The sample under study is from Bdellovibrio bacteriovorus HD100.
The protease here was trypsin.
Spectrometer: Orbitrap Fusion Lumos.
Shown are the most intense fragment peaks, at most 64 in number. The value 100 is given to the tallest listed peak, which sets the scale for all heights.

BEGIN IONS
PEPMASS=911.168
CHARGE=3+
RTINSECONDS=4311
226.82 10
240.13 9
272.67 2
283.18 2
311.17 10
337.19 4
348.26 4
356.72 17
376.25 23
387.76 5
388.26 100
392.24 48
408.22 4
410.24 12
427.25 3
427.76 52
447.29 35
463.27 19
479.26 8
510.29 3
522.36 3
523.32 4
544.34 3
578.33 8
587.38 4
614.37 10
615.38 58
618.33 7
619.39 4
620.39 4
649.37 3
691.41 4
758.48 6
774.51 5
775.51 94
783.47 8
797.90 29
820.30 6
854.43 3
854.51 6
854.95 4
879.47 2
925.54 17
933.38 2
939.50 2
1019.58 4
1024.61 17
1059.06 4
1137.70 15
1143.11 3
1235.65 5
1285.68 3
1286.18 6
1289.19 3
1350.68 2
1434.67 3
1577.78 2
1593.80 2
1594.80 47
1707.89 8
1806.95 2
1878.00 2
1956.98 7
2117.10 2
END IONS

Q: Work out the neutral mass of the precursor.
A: The m/z less the proton mass (1.00728), all multiplied by 3, is 2730.482 Da.

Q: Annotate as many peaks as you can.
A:
ion	m/z
y2	522.36
y4	775.51
y4 2+	388.26
y6	1019.58
y6 2+	510.29
y8	1235.65
y8 2+	618.33
y9	1350.68
y11	1594.80
y11 2+	797.90
y12	1707.89
y13	1806.95
y14	1878.00
y14 2+	939.50
y17	2117.10
y17 2+	1059.06
y19 2+	1143.11
b1	376.25
b2	447.29
b3	544.34
b4	615.38
b6	783.47
b7	854.51
b8	925.54
b9	1024.61
b10	1137.70
b17	1956.98
y4-NH3	758.48
y11-NH3	1577.78
a1	348.26
a4	587.38
internal-APA	240.13
internal-APAA	311.17
internal-APAP	337.19
internal-PAPAA	408.22
internal-PAAAV	410.24
internal-PAPAAA	479.26
internal-PAAAVI	523.32

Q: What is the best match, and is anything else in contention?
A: [+304.2071]-AAPAPAAAVIPFDTDEDPRAK[+304.2071] (prob. 0.99)

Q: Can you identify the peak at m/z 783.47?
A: Identity of m/z 783.47: b6 - the first 6 residues (AAPAPA), charge 1+.

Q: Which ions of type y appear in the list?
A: y2, y4, y6, y8, y9, y11, y12, y13, y14, y17 and y19.

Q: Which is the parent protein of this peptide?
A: Chemotaxis protein (Bd0663, Q6MQ24), residues 522 to 542.